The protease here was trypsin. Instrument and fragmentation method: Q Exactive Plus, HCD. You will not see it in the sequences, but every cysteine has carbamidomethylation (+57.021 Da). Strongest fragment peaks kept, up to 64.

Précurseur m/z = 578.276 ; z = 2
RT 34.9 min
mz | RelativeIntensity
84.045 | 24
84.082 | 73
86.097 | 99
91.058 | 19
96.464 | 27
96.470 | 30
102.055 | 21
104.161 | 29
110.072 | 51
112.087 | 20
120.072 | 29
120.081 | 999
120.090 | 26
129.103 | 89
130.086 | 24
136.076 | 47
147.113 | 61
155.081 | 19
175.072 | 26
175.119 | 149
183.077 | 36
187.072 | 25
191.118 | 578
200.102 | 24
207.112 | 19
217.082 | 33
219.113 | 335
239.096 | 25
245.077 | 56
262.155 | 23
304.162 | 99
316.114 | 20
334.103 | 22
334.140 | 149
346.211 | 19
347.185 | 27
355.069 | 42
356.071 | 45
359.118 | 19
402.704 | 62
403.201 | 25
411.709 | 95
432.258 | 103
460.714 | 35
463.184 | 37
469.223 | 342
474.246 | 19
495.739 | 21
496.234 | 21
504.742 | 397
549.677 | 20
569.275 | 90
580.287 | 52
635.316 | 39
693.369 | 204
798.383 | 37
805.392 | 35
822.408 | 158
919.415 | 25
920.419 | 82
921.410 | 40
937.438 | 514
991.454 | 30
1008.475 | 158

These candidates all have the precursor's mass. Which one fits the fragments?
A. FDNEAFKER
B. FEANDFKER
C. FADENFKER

C, i.e. FADENFKER.

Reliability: very strong
Ion assignments: E-H2O immonium 84.045; K-NH3 immonium 84.082; E immonium 102.055; R-NH3 immonium 112.087; F immonium 120.081; y1+ 175.119; internal AD 187.072; a2+ 191.118; internal DE-CO 217.082; b2+ 219.113; internal DE 245.077; y2+ 304.162; internal ADE 316.114; b3+ 334.140; y5++ 347.185; internal DEN 359.118; y6-H2O++ 402.704; y6-NH3++ 403.201; y6++ 411.709; y3+ 432.258; y7-NH3++ 460.714; b4+ 463.184; y7++ 469.223; y8-H2O++ 495.739; y8++ 504.742; precursor-H2O++ 569.275; y5+ 693.369; y6-NH3+ 805.392; y6+ 822.408; y7-NH3+ 920.419; y7+ 937.438; y8-NH3+ 991.454; y8+ 1008.475